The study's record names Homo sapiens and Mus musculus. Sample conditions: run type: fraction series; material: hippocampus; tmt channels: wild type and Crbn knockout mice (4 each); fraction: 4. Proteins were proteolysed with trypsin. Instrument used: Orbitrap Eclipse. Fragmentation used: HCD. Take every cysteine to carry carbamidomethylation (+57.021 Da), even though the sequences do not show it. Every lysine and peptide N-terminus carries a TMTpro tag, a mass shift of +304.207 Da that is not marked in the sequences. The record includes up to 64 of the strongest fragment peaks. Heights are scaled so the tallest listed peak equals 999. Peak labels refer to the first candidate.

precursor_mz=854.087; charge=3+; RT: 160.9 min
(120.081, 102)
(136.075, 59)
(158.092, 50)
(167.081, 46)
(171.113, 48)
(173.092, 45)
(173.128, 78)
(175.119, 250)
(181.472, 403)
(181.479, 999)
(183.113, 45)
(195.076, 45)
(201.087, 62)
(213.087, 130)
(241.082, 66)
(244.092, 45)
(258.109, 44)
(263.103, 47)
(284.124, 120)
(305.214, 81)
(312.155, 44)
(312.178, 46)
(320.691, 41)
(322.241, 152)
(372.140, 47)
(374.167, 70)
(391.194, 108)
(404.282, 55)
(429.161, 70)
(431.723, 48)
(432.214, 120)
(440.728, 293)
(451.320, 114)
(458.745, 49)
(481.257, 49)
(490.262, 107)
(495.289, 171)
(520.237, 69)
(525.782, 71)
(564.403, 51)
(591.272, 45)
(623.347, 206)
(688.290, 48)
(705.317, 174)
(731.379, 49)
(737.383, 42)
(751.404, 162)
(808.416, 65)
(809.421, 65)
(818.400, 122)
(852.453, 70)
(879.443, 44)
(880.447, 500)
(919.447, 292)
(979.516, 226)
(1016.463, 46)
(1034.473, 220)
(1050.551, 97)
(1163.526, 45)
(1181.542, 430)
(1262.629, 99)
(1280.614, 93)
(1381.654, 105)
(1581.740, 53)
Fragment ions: y1 (175.119), y3 (391.194), y4 (520.237), y5 (591.272), y6 (705.317), y7 (818.400), y8 (919.447), y9 (1034.473), y10 (1181.542), y11 (1280.614), y12 (1381.654), y14 (1581.740), b1 (495.289), b2 (623.347), b3 (751.404), b4 (880.447), b5 (979.516), b6 (1050.551), y1-NH3 (158.092), y3-NH3 (374.167), y6-NH3 (688.290), y9-H2O (1016.463), y10-H2O (1163.526), b8-H2O (1262.629), a4 (852.453), internal-VA (171.113), internal-AE-CO (173.092), internal-AE (201.087), internal-QE (258.109), internal-FD (263.103), imm F (120.081), tag ion (305.214)
Rank 1: W[+3.9949]QQEVAETVFDTINAETDR, highly likely
Mods: oxidation to kynurenine on W1 | Chemical formula: C104[13C]7H171N27[15N]2O40 | Calculated monoisotopic mass: 2559.2414 Da | Explained intensity: 53% | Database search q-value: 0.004 | Measured neutral mass: 2559.239 Da